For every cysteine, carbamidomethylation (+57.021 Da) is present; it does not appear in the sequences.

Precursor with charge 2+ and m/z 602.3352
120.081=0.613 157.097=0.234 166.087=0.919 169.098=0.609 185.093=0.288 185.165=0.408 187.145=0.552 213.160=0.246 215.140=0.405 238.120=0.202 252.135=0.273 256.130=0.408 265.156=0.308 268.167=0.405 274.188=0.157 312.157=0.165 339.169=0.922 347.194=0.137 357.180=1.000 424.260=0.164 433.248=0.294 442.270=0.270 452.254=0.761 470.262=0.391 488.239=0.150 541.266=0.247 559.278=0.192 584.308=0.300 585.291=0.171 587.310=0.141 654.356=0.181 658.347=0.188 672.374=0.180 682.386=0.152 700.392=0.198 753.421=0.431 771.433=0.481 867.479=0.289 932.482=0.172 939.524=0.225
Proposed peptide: VLTGSELAPAVF (99%)
Modified residues: none | Elemental formula: C56H90N12O17 | Calculated monoisotopic mass: 1202.6547 Da | Precursor error: +1.0 ppm | Share of listed intensity explained: 35% | Precursor neutral mass: 1202.656 Da | Peptide ends: one end was not made by the enzyme
Assignments:
- 120.081: F immonium
- 166.087: y1
- 185.165: a2
- 213.160: b2
- 265.156: y2
- 268.167: int(PAV)
- 433.248: y4
- 587.310: b6
- 682.386: b7-H2O
- 700.392: b7
- 753.421: b8-H2O
- 771.433: b8
- 939.524: b10

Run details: The sample was obtained from Mus musculus. Experimental condition: strain: EGFP-SSC cell line; material: spermatogonial stem cell lysate; treatment: H3S10ph peptide bait; time: 48 h differentiation co-culture; extract: biotin-streptavidin peptide pull-down, on-bead digest. Digestion enzyme: trypsin. Instrument | Orbitrap Fusion Lumos. Fragment m/z values are singly charged equivalents where a charge could be assigned, and as recorded otherwise.